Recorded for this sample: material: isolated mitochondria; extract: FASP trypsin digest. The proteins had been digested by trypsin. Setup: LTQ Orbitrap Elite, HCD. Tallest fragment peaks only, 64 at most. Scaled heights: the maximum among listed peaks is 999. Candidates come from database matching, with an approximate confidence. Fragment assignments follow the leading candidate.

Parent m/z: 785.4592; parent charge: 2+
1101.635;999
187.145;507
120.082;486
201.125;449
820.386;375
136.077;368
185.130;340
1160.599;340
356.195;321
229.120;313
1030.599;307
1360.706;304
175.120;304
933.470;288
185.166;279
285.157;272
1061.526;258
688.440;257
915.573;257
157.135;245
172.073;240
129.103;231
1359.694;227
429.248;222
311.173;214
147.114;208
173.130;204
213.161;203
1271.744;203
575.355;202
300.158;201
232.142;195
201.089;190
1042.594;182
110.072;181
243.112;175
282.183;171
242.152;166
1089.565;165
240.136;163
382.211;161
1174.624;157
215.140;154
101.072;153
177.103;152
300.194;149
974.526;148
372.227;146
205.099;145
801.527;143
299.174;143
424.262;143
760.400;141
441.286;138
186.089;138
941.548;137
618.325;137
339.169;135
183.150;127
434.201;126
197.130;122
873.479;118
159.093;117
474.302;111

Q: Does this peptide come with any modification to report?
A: None.

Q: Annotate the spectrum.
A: {"y(1)": 175.12, "y(4)": 474.30, "y(5)": 575.36, "y(6)": 688.44, "y(7)": 801.53, "y(8)": 915.57, "y(9)": 1030.60, "y(10)": 1101.64, "y(12)": 1271.74, "b(2)": 185.13, "b(3)": 299.17, "b(4)": 356.20, "b(4)-NH3": 339.17, "a(2)": 157.14, "internal-GIA": 242.15, "internal-ANG": 243.11, "internal-SIV-H2O": 282.18, "internal-NGI": 285.16, "internal-IAD": 300.16, "internal-SIV": 300.19}

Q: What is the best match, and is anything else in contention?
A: IANGIADNLLTSIVR - 99%

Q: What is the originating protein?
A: Phosphopantothenoylcysteine decarboxylase complex subunit (CAB3, Q5A868), residues 489 to 503.

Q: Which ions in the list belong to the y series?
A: y1, y4, y5, y6, y7, y8, y9, y10 and y12.

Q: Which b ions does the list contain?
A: b2, b3 and b4.